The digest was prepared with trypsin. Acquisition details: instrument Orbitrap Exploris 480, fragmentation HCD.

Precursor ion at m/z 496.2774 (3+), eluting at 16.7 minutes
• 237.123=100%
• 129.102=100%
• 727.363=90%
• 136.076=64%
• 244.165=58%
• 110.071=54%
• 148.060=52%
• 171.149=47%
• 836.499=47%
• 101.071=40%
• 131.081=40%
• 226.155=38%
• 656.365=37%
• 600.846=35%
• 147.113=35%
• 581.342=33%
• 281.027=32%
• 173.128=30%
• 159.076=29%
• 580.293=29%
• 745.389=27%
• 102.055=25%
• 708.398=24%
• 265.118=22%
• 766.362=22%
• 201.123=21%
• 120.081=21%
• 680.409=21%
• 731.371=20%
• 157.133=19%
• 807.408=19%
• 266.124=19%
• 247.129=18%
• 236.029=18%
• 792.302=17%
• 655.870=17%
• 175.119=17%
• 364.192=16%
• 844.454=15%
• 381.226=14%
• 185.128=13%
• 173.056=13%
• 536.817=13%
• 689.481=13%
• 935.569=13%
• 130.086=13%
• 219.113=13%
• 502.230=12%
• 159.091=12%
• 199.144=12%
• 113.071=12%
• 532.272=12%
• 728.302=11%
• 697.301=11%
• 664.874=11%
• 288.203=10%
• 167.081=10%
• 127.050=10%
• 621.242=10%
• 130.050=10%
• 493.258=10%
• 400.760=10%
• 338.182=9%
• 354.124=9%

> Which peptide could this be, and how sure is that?
ASQGAHVGVVTVHPK, probability 0.99

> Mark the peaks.
147.11 is y1 +K, 244.17 is y2 +P, 381.23 is y3 +H, 581.34 is y5 +TV, 680.41 is y6 +V, 836.50 is y8 +GV, 935.57 is y9 +V, 536.82 is y10 2+ +H, 600.85 is y12 2+ +GA, 664.87 is y13 2+ +Q, 708.40 is y14 2+ +S, 159.08 is b2 +AS, 807.41 is b9, 129.10 is y1-H2O, 130.09 is y1-NH3, 226.16 is y2-H2O, 655.87 is y13-H2O 2+, 656.37 is y13-NH3 2+, 131.08 is a2, 266.12 is int. GAH, 338.18 is int. TVH, 101.07 is imm. Q, 110.07 is imm. H